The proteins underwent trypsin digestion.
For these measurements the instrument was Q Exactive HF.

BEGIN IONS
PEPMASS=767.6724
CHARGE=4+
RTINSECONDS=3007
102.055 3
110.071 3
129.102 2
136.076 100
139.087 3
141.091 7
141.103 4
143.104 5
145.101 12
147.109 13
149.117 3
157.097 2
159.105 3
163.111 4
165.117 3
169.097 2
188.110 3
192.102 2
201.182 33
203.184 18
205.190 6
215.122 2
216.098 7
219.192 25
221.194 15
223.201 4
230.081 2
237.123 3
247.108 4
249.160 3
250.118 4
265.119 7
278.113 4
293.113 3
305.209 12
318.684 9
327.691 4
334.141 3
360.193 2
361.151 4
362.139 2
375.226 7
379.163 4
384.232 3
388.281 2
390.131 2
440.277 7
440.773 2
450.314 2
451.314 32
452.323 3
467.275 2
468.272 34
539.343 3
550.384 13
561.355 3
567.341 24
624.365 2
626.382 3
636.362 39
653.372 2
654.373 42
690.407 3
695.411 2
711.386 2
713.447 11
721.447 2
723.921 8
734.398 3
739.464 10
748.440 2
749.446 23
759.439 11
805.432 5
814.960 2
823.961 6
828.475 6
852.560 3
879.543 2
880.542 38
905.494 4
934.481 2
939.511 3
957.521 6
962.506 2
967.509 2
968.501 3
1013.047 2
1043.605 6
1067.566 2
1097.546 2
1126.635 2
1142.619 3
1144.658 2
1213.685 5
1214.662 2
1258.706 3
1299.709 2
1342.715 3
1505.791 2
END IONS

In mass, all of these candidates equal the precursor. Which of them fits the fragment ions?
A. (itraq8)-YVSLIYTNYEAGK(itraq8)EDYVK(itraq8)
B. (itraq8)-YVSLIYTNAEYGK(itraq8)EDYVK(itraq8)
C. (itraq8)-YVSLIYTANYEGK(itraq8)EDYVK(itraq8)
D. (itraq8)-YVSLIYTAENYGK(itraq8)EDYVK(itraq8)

A fits best.

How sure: secure
Peak assignments:
immonium E	102.055
immonium Y	136.076
internal-TN	216.098
internal-YT-CO	237.123
internal-YT-H2O	247.108
internal-NY-CO	250.118
internal-YT	265.119
internal-NY	278.113
internal-YE	293.113
tag ion	305.209
a1	440.277
y1	451.314
b1	468.272
a2	539.343
y2	550.384
b2	567.341
a3	626.382
b3-H2O	636.362
b3	654.373
internal-EAGK(itraq8)	690.407
y6²⁺	695.411
y3	713.447
y7²⁺	723.921
internal-GK(itraq8)ED	734.398
b4-H2O	749.446
y8²⁺	759.439
y15³⁺	805.432
y9-H2O²⁺	814.960
y9²⁺	823.961
y4	828.475
b5	880.542
y10²⁺	905.494
y5-H2O	939.511
y5	957.521
y11²⁺	962.506
y12²⁺	1013.047
b6	1043.605
b7-H2O	1126.635
b7	1144.658
b8	1258.706